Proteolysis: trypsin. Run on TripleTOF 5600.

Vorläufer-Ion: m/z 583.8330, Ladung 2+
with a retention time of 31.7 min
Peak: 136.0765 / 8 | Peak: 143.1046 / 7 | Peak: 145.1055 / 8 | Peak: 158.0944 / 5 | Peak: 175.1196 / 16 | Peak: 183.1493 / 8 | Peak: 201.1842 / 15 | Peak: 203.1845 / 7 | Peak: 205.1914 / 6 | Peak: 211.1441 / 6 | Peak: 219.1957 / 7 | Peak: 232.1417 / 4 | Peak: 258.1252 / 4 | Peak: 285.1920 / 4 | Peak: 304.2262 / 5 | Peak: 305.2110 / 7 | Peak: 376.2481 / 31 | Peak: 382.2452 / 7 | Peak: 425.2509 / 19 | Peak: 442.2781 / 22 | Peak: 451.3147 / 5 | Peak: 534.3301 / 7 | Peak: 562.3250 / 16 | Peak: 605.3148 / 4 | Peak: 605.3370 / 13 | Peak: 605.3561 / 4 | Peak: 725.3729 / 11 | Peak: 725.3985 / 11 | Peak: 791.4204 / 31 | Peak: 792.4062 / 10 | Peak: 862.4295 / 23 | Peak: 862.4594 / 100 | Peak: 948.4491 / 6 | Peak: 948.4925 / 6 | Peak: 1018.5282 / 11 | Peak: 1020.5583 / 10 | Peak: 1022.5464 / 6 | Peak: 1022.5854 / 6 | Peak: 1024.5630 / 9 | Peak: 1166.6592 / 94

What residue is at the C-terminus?
Residue: arginine (R).

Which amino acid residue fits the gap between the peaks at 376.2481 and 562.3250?
Here the gap is 186.0769, a match for tryptophan (W) with its residue mass of 186.0793.

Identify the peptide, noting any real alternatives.
[iTRAQ8plex]-AWYPLGR [almost certain]

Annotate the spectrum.
y1 = 175.1196; y2 = 232.1417; y4 = 442.2781; y5 = 605.3370; y6 = 791.4204; b1 = 376.2481; b2 = 562.3250; b3 = 725.3985; y1-NH3 = 158.0944; y4-NH3 = 425.2509; a2 = 534.3301; parent = 1166.6592; immonium Y = 136.0765; whole tag = 305.2110

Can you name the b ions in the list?
b1, b2 and b3.

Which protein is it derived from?
dolichyl-diphosphooligosaccharide--protein glycotransferase (STT3B, A0ABI7WYH8), residues 130 to 136 (not unique: other genes encoding it, 1).

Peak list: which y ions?
y1, y2, y4, y5 and y6.

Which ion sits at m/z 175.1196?
m/z 175.1196 is y1: the last residue (R), charge 1+.